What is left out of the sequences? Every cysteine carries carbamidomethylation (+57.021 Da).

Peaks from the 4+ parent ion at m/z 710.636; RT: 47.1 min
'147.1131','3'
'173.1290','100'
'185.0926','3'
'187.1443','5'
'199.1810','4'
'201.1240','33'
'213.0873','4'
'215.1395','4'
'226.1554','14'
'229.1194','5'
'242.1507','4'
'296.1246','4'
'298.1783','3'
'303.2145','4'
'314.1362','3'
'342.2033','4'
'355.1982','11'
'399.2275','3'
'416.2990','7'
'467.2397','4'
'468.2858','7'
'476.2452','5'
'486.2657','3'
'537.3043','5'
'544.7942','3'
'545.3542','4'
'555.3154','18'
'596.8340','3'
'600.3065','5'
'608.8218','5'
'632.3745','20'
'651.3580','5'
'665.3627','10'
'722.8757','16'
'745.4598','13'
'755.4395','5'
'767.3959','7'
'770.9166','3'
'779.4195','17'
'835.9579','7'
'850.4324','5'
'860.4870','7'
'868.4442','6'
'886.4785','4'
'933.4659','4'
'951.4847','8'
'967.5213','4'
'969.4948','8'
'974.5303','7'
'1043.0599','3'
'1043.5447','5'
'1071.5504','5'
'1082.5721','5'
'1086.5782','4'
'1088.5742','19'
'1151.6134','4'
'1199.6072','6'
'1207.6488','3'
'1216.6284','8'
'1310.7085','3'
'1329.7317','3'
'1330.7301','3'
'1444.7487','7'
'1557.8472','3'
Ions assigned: {"a2": 173.1290, "b2": 201.1240, "y5": 632.3745, "y9": 1088.5742, "b5": 555.3154, "y13^2+": 779.4195, "y12^2+": 722.8757, "internal-PK": 226.1554, "y6": 745.4598, "internal-PKE": 355.1982, "y11^2+": 665.3627, "y10": 1216.6284, "y8": 974.5303, "y3": 416.2990, "y7": 860.4870, "internal-PKEI": 468.2858, "y14^2+": 835.9579, "y12": 1444.7487, "y10-NH3": 1199.6072, "y10-NH3^2+": 600.3065, "internal-LD": 229.1194, "y9-NH3": 1071.5504, "y10^2+": 608.8218, "b5-H2O": 537.3043, "b7": 755.4395, "internal-TL-CO": 187.1443, "internal-PD": 213.0873, "internal-LLD": 342.2033, "y2": 303.2145, "internal-TL": 215.1395, "y15^2+": 886.4785, "internal-PDT-H2O": 296.1246, "y19^2+": 1086.5782, "b11-H2O": 1151.6134, "b9": 967.5213, "internal-LQ": 242.1507, "y18^2+": 1043.0599, "internal-SP": 185.0926, "y11 13C": 1330.7301, "internal-SELR": 486.2657, "y11": 1329.7317, "y9^2+": 544.7942, "internal-PDT": 314.1362, "y13": 1557.8472, "b3": 298.1783, "y13-NH3^2+": 770.9166, "y1": 147.1131}
Interpretation: TVPKEISPDTTLLDLQNNDISELRK, near certain
Formula: C122H207N33O44 | Monoisotopic mass: 2838.4975 Da | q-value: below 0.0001 | Source protein: Biglycan (Bgn, P28653) | Location: 84-108 | Protein's organism: Mus musculus | Observed mass: 2838.515 Da | Residues whose order the peaks leave open: T1-V2, K4-E5, P8-D9, S21-E22

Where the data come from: Organism of origin: Mus musculus. Peptides were generated by digestion with trypsin. The measurements used Q Exactive as the mass spectrometer and HCD for fragmentation.